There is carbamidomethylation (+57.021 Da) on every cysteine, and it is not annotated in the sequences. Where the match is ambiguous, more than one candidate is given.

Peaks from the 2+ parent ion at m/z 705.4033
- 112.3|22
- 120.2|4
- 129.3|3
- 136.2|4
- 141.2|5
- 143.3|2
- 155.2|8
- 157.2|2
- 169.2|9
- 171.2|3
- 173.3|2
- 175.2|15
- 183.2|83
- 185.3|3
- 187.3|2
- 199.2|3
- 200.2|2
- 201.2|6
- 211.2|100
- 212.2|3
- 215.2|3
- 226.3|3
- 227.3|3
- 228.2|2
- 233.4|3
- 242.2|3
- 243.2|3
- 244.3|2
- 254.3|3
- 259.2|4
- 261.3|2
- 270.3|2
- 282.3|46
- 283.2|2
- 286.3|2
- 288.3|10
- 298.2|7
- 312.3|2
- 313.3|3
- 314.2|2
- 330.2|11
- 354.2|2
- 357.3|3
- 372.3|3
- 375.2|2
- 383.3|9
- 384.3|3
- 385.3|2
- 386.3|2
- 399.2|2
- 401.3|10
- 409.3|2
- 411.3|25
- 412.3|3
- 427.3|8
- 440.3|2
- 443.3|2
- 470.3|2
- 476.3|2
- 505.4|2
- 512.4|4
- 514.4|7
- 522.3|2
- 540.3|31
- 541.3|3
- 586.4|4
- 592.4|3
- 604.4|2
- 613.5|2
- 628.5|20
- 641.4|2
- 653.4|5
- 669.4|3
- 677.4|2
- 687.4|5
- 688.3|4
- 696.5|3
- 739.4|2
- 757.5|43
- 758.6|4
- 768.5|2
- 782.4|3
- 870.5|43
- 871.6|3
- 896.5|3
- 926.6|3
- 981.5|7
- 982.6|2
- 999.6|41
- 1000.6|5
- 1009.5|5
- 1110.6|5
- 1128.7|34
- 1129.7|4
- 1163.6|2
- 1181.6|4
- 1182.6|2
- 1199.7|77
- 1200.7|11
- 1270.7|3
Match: [+26.0157]-IAAEEIENLLLR
Confidence in the match: fairly high, 90%
Not ruled out: nothing close
Mods: an acetaldehyde adduct on the N-terminus
Precursor mass error: -0.4 ppm
Backbone bonds with an ion: 11 of 11
Measured neutral mass: 1408.792 Da
Order not fixed by the main ion series: none
Annotated peaks: a1 = 112.3, y1-H2O = 157.2, y1 = 175.2, a2 = 183.2, b2 = 211.2, a3 = 254.3, y2-H2O = 270.3, b3 = 282.3, y2 = 288.3, a4 or y3-H2O = 383.3, y3 = 401.3, b4 = 411.3, b4 isotope = 412.3, a5 = 512.4, y4 = 514.4, b5-H2O = 522.3, b5 = 540.3, b5 isotope = 541.3, y5 = 628.5, b6 = 653.4, y6-H2O = 739.4, y6 = 757.5, y6 isotope = 758.6, b7 = 782.4, y7 = 870.5, y7 isotope = 871.6, b8 = 896.5, y8 = 999.6, y8 isotope = 1000.6, b9 = 1009.5, y9-H2O = 1110.6, y9 = 1128.7, y9 isotope = 1129.7, y10 = 1199.7, y10 isotope = 1200.7, y11 = 1270.7

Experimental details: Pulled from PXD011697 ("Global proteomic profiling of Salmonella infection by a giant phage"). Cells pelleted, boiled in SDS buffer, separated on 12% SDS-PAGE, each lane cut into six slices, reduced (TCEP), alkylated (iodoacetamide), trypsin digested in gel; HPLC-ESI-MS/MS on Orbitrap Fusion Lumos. Sample details: organism: Salmonella enterica serovar Typhimurium; material: cells; medium: M9CA medium with glucose. The digest was prepared with trypsin. Instrument for these spectra: Orbitrap Fusion Lumos. MS2 resolution: low (0.5 m/z tolerance).